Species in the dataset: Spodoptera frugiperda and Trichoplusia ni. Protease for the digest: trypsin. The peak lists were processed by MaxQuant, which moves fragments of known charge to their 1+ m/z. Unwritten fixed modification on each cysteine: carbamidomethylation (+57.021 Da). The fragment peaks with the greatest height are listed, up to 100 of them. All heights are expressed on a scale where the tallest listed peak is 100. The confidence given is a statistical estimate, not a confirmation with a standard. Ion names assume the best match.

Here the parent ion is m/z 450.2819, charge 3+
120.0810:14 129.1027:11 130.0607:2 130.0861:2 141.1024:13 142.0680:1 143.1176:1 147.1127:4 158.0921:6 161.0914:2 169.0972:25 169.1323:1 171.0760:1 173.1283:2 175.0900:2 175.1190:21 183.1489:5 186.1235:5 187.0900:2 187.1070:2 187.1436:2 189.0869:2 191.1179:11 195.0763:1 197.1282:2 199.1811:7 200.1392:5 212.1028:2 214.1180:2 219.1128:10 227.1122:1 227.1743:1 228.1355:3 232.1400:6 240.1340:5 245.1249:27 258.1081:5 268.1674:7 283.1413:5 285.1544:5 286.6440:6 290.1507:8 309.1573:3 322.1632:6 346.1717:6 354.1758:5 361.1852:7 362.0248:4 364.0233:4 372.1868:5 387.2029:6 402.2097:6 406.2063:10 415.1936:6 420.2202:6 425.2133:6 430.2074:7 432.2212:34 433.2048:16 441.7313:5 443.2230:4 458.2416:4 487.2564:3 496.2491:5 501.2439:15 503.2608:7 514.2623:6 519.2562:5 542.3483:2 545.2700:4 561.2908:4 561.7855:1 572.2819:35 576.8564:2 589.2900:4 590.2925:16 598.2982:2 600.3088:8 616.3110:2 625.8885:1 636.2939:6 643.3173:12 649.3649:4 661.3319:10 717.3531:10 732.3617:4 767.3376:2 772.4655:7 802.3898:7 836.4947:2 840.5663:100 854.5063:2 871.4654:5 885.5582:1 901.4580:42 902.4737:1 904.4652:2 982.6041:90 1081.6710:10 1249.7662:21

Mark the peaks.
147.1127 [y1]; 772.4655 [y7]; 885.5582 [y8]; 982.6041 [y9]; 1081.6710 [y10]; 576.8564 [y11++]; 1249.7662 [y12]; 197.1282 [b2]; 268.1674 [b3]; 129.1027 [y1-H2O]; 130.0861 [y1-NH3]; 169.1323 [a2]

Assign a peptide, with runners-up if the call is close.
VPAVPITRPLGTK
Reliability: firm

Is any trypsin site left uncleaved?
No, none.

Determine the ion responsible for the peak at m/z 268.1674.
m/z 268.1674 = b3; the first 3 residues (VPA), charge 1+.